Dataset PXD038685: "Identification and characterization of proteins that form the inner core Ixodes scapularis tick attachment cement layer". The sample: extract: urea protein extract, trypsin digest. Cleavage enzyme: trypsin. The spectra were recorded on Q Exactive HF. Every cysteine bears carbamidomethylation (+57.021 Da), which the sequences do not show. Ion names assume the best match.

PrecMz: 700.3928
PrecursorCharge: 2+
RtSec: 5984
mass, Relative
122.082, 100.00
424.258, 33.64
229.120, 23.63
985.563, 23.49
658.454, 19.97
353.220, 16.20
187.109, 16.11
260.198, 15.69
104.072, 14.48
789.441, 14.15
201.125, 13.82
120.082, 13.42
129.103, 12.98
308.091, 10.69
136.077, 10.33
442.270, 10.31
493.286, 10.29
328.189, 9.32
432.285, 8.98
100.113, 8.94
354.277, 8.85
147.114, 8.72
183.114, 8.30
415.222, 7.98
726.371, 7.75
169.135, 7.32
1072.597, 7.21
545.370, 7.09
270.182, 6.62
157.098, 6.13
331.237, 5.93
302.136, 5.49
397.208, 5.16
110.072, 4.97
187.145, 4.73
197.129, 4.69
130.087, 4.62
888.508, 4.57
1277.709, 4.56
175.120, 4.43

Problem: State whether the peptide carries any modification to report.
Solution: No reportable modification.

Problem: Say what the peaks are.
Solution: 229.120 b2 | 985.563 y9 | 260.198 y2 | 789.441 y7 | 201.125 a2 | 129.103 y1-H2O | 493.286 y9++ | 328.189 b3 | 147.114 y1 | 415.222 b4 | 1072.597 y10 | 302.136 internal DVS | 397.208 b4-H2O | 130.087 y1-NH3 | 888.508 y8

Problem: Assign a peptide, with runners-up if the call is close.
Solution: LDVSPVSDVLDIK - 0.99

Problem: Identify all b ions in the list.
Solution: b2, b3 and b4.

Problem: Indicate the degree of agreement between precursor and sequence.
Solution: m/z calculated: 700.3876. Resulting error: +7.5 ppm.

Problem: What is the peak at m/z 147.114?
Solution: m/z 147.114, ion y1, the last residue (K), charge 1+.

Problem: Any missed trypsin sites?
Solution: None were missed.